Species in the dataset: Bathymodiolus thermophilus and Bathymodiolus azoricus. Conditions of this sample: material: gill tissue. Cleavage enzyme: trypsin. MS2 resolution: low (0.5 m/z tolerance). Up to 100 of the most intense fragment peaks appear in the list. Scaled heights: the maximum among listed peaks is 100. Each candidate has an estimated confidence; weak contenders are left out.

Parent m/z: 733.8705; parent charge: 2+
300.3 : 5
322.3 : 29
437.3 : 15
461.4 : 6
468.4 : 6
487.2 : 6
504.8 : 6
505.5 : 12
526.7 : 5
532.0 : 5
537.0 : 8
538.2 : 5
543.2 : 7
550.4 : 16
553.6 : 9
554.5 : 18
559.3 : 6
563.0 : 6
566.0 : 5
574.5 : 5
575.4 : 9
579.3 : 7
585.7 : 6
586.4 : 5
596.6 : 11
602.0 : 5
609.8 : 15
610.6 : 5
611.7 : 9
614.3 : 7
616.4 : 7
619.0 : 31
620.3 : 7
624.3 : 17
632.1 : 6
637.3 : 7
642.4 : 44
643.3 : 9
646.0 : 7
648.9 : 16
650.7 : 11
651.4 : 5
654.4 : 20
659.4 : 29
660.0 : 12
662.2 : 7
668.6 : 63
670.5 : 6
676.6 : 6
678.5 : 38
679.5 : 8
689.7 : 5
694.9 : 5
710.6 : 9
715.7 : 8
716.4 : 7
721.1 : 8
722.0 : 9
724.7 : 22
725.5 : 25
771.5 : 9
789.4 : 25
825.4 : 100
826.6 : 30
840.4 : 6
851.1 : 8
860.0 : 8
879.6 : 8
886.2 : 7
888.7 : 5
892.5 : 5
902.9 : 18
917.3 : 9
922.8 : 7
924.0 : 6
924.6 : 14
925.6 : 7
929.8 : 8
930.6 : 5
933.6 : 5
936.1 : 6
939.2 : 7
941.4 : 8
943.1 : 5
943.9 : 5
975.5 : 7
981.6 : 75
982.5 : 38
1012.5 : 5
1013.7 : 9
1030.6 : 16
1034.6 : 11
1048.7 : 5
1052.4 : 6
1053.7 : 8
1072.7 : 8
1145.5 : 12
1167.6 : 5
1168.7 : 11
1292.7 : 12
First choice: GIEDAGVFQLDFR 99%
Modifications: none
Chemical formula: C66H99N17O21
Intensity explained: 45%
Order taken from the database: G1-I2, D4-A5
Fragment assignments:
825.4 y_6
981.6 y_8
642.4 b_7
982.5 y_8 13C
678.5 y_5
826.6 y_6 13C
322.3 y_2
789.4 b_8
624.3 b_7-H2O
550.4 y_4
1030.6 b_10
648.9 y_11(2+)
437.3 y_3
924.6 y_7
1145.5 b_11
1292.7 b_12
1034.6 y_9-H2O
575.4 y_10-H2O(2+)
771.5 b_8-H2O
643.3 b_7 13C
679.5 y_5 13C
925.6 y_7 13C
543.2 b_6
300.3 b_3
1167.6 y_10